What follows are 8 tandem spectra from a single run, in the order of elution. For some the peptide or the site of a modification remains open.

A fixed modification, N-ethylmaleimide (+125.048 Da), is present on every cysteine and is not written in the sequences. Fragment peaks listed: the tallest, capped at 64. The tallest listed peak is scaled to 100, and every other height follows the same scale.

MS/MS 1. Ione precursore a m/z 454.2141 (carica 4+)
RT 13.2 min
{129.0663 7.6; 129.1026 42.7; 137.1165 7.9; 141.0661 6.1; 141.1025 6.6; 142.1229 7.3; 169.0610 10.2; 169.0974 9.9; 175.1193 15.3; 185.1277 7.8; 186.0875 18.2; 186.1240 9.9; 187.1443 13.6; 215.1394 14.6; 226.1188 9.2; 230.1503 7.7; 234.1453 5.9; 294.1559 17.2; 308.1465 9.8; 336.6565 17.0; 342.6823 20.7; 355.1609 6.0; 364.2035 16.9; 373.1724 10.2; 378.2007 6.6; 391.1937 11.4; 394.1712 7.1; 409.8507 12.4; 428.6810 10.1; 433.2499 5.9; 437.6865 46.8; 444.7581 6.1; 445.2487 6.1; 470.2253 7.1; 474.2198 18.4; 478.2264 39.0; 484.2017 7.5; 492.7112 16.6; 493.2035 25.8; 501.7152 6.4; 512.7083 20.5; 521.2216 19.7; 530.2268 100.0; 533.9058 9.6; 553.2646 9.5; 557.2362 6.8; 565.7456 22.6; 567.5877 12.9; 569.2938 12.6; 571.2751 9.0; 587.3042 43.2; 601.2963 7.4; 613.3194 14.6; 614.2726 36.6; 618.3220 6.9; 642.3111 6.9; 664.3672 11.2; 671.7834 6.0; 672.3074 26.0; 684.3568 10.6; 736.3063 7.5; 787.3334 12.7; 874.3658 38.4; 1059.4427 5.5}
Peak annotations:
ion	m/z
y10++	530.2268
y8++	437.6865
b5	587.3042
y4	478.2264
y8	874.3658
y12++	614.2726
y6	672.3074
y9-NH3++	493.2035
y11++	565.7456
b6++	342.6823
y10-H2O++	521.2216
internal TKED	474.2198
internal GQ	186.0875
b5++	294.1559
y6++	336.6565
y9-H2O++	492.7112
y1	175.1193
b2	215.1394
a2	187.1443
y16+++	567.5877
y7	787.3334
b5-H2O	569.2938
y12+++	409.8507
y3	391.1937
b6	684.3568
internal KED	373.1724
y8-H2O++	428.6810
internal PA	169.0974
y5++	308.1465
y15+++	533.9058
internal PAG	226.1188
internal TK	230.1503
internal AG	129.0663
y14++	736.3063
internal KEDP	470.2253
y7++	394.1712
y11-NH3++	557.2362
b7++	378.2007
internal PA-CO	141.1025
y9++	501.7152
internal KED-H2O	355.1609
y13++	671.7834
y10	1059.4427
Proposed peptide: LTKEDPAGQSN(deam)GHSSER
Chance of being right: 0.99
Mods: deamidation on N11
Cleavages seen: 15 of 16
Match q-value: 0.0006

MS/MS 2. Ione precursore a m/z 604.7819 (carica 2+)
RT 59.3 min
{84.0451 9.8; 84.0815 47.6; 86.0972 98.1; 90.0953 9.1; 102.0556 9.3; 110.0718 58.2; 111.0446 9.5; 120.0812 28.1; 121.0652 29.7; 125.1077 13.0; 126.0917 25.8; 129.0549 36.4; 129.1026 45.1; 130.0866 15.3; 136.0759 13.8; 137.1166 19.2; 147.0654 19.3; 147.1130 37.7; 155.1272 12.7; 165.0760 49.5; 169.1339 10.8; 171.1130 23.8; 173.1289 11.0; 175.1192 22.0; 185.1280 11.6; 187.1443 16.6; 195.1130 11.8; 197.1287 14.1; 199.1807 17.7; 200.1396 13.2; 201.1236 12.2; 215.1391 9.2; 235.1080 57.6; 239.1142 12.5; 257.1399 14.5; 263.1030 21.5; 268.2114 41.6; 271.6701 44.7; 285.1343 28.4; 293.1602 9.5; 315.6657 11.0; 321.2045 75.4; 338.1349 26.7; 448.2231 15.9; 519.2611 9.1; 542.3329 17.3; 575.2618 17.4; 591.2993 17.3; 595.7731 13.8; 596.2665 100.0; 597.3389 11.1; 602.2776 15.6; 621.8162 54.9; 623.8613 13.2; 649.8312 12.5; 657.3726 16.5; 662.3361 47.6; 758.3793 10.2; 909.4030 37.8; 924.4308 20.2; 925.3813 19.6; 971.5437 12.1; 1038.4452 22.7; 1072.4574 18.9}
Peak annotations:
ion	m/z
parent-NH3++	596.2665
immonium L/I	86.0972
immonium K-NH3	84.0815
y1-H2O	129.1026
y6	909.4030
y1	147.1130
b1	171.1130
y7	1038.4452
y1-NH3	130.0866
parent-H2O++	595.7731
immonium Y	136.0759
immonium E-H2O	84.0451
immonium E	102.0556
Proposed peptide: (ac)-KEYEECIK
Chance of being right: 0.30

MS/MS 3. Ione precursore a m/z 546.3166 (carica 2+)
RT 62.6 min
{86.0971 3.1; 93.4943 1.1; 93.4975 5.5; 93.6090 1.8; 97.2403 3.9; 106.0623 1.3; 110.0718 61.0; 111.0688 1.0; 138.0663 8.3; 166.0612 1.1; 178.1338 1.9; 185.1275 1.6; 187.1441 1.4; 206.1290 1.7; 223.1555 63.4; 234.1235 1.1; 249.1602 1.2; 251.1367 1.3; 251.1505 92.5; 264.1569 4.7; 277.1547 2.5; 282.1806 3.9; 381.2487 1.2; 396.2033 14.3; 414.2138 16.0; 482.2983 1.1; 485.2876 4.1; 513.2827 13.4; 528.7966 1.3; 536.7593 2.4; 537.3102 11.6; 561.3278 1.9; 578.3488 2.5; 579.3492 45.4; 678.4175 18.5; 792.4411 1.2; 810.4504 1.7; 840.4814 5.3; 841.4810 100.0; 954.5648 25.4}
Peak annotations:
ion	m/z
y7	841.4810
b2	251.1505
a2	223.1555
immonium H	110.0718
y5	579.3492
y8	954.5648
y6	678.4175
b3	414.2138
b3-H2O	396.2033
b4	513.2827
parent-H2O++	537.3102
a4	485.2876
y2	282.1806
immonium L/I	86.0971
internal LY	277.1547
b7	810.4504
y1	185.1275
y3	381.2487
internal LY-CO	249.1602
b7-H2O	792.4411
y4	482.2983
Proposed peptide: HLYVPTVPR(+10)
Chance of being right: 0.99
Mods: a heavy SILAC label on R9
Cleavages seen: 8 of 8
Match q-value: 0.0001

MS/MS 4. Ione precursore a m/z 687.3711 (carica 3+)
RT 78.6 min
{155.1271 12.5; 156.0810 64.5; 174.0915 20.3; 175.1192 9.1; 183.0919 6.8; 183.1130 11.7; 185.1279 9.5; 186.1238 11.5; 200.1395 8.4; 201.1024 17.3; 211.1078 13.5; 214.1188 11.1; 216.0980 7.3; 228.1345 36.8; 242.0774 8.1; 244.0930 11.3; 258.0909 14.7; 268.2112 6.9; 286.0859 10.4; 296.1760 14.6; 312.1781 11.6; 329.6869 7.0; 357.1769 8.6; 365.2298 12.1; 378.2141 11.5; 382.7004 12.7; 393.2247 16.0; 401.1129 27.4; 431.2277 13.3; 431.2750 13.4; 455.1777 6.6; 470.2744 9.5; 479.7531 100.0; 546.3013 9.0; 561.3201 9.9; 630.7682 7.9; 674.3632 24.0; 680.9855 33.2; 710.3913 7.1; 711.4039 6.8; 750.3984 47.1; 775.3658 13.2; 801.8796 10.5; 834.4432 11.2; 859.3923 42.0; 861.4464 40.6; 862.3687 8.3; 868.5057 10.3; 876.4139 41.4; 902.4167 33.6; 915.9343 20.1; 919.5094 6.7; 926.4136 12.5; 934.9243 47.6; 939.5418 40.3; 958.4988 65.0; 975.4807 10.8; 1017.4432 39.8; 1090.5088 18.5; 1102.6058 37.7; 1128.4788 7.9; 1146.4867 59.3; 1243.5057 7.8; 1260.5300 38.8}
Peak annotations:
ion	m/z
y8++	479.7531
y8	958.4988
y13++	750.3984
y7	861.4464
b10	939.5418
b11	1102.6058
b4	393.2247
y7++	431.2277
y6++	382.7004
a4	365.2298
b8++	378.2141
y15++	834.4432
b9	868.5057
b6	561.3201
b10++	470.2744
b2	185.1279
b7++	329.6869
Proposed peptide: ALAHPAPPLAYPPHDDVIR(+10)
Chance of being right: 0.99
Mods: a heavy SILAC label on R19
Cleavages seen: 10 of 18
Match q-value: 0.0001

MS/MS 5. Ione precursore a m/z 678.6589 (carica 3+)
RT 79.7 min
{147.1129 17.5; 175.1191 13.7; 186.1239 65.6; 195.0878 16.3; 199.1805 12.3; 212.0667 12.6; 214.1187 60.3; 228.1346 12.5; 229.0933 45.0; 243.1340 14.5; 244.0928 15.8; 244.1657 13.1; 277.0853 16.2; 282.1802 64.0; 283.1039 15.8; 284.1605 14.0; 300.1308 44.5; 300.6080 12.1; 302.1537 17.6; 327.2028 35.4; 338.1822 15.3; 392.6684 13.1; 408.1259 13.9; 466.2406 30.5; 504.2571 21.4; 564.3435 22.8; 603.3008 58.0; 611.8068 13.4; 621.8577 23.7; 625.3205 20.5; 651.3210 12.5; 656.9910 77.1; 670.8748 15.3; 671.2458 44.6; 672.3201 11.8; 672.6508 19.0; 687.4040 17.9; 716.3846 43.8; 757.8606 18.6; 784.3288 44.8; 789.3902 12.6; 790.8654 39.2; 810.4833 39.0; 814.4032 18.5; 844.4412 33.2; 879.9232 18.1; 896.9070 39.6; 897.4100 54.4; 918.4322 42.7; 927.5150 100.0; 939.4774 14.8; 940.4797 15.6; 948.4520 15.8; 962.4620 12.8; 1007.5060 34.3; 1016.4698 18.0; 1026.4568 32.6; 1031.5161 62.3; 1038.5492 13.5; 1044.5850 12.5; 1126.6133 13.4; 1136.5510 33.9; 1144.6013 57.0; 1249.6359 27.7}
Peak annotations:
ion	m/z
parent-CH4SO+++	656.9910
y4	603.3008
b8	897.4100
b7	784.3288
b6	671.2458
y5	716.3846
y7	1007.5060
y8	1136.5510
y6	844.4412
b9	1026.4568
y3	466.2406
y9	1249.6359
y7++	504.2571
y9++	625.3205
parent-NH3+++	672.6508
y4++	302.1537
b2	195.0878
y15++	948.4520
y2	338.1822
y1	175.1191
b7++	392.6684
b9-CH4SO	962.4620
b5++	300.6080
parent-H2O+++	672.3201
Proposed peptide: HGEEM(ox)AILEYQLHQYR isolated at M+1
Chance of being right: 0.99
Mods: oxidation on M5
Cleavages seen: 13 of 15
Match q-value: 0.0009

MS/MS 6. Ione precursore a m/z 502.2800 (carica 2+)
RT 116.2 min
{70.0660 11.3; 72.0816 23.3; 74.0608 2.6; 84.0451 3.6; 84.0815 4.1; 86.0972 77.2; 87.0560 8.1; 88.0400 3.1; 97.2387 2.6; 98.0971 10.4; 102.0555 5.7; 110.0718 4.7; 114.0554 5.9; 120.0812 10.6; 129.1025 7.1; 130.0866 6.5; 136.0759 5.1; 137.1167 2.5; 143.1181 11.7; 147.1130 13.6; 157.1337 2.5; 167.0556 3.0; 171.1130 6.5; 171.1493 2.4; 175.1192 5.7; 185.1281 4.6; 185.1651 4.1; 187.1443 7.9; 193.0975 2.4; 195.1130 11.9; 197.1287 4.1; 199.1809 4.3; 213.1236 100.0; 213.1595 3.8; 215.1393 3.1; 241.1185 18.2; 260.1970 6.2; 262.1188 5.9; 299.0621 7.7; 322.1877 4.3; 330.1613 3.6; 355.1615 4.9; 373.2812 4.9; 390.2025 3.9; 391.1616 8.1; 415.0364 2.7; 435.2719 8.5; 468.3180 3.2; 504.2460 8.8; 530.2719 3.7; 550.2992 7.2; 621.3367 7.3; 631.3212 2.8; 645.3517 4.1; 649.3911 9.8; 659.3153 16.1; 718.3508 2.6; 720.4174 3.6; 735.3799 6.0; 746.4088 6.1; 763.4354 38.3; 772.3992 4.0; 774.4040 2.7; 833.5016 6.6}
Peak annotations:
ion	m/z
a2	213.1236
immonium L/I	86.0972
y6	763.4354
immonium V	72.0816
b2	241.1185
y1	147.1130
immonium F	120.0812
y5	649.3911
internal NFEL	504.2460
immonium N	87.0560
internal NFE	391.1616
y1-H2O	129.1025
y1-NH3	130.0866
y2	260.1970
y6-NH3	746.4088
a1	114.0554
internal NF	262.1188
immonium E	102.0555
b3	355.1615
y3	373.2812
immonium K-NH3	84.0815
internal FEL	390.2025
immonium E-H2O	84.0451
immonium D	88.0400
Proposed peptide: (+26)-DVNFELIK
Chance of being right: 0.80

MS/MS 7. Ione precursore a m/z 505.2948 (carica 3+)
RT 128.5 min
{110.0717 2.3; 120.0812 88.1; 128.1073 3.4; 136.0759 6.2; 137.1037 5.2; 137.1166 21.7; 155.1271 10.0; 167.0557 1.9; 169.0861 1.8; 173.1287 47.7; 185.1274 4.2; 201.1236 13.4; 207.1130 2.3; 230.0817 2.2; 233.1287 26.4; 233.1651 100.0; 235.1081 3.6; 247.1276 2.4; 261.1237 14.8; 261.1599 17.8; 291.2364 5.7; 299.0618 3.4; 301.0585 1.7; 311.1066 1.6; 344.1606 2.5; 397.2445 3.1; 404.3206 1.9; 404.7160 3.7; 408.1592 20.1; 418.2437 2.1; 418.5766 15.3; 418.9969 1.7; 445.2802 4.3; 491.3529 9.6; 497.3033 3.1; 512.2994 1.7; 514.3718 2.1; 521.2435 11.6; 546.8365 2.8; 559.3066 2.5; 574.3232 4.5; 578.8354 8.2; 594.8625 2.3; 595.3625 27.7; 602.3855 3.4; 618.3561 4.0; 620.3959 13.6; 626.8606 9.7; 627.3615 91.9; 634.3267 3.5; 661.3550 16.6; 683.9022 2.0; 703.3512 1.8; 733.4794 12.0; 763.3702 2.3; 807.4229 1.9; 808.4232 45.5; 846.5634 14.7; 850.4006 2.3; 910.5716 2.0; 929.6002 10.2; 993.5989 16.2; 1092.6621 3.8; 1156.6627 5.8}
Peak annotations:
ion	m/z
a2	233.1651
y10++	627.3615
immonium F	120.0812
internal SL-CO	173.1287
y10-CH4SO++	595.3625
internal PY-CO	233.1287
y1-H2O	137.1166
internal PYM(ox)	408.1592
b2	261.1599
y8	993.5989
y10+++	418.5766
internal PY	261.1237
y7	846.5634
y5	620.3959
internal SL	201.1236
y6	733.4794
internal IPYM(ox)	521.2435
y8-CH4SO	929.6002
y1	155.1271
y4	491.3529
y9++	578.8354
immonium Y	136.0759
y9	1156.6627
y2	291.2364
y10-H2O++	618.3561
y9-CH4SO	1092.6621
internal PYM(ox)IL	634.3267
y5-H2O	602.3855
y8++	497.3033
y9-CH4SO++	546.8365
internal PYM(ox)ILE	763.3702
y11++	683.9022
y3	404.3206
internal YM(ox)	311.1066
Proposed peptide: FIPYM(ox)ILESLK(+8)K(+8)
Chance of being right: 0.99
Mods: oxidation on M5, a heavy SILAC label on K11 and a heavy SILAC label on K12
Cleavages seen: 11 of 11
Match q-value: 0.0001

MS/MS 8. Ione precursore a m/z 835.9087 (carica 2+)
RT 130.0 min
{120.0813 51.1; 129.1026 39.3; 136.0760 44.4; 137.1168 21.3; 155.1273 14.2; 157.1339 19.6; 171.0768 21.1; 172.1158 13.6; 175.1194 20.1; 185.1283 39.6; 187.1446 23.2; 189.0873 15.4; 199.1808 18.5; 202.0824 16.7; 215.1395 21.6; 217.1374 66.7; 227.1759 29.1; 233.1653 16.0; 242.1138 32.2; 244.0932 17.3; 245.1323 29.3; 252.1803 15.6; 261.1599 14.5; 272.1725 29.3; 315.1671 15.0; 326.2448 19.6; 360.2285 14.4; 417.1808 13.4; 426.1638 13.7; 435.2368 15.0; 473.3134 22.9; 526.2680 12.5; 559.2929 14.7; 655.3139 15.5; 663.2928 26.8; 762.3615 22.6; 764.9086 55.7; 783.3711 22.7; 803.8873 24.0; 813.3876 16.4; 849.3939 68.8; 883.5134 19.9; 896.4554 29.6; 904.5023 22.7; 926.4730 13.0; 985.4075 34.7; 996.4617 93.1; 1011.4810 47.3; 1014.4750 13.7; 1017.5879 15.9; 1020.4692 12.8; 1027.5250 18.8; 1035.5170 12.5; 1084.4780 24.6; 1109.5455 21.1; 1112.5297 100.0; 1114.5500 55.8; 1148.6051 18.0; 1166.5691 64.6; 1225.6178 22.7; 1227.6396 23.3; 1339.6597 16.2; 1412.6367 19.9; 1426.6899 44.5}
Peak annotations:
ion	m/z
y8	1112.5297
a2	217.1374
y7	1011.4810
y11	1426.6899
y1	185.1283
y6	896.4554
b2	245.1323
y5	783.3711
y9	1225.6178
y10	1339.6597
y4	655.3139
internal LSN	315.1671
b5	559.2929
y3	526.2680
Proposed peptide: MLSNLTDLQECIR(+10)
Chance of being right: 0.99
Mods: a heavy SILAC label on R13
Cleavages seen: 10 of 12
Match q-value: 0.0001

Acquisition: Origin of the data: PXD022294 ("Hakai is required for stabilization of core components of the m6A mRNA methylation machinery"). This sample is of Drosophila melanogaster origin. Protein digestion was performed with trypsin. The spectra come from Q Exactive Plus, and fragmentation was by HCD.